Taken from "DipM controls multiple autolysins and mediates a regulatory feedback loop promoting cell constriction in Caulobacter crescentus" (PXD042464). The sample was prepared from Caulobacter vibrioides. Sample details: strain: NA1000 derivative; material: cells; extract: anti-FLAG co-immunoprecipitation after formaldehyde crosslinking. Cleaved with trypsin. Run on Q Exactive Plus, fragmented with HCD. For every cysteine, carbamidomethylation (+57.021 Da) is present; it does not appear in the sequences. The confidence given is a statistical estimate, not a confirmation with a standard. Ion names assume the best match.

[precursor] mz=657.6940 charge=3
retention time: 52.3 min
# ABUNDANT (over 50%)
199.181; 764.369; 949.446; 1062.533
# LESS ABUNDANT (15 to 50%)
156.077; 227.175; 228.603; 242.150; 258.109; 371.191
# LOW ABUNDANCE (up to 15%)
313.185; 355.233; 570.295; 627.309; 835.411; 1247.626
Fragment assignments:
156.077: y1
764.369: y6
835.411: y7
949.446: y8
1062.533: y9
227.175: b2
355.233: b3
199.181: a2
242.150: int(IQ)
258.109: int(QE)
313.185: int(IQA)
371.191: int(IQE)
Top hit: LIQEIQAIINAPERPEH
Probability: 0.90
Elemental formula: C87H143N25O27 | Calculated mass: 1970.0585 Da | Error: +0.8 ppm | Backbone bonds with an ion: 7 of 16 | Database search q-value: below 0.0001 | From protein: Uncharacterized protein (CCNA_00020, A0A0H3C3L3) | Precursor neutral mass: 1970.060 Da | Residues whose order the peaks leave open: E4-I8, P12-E16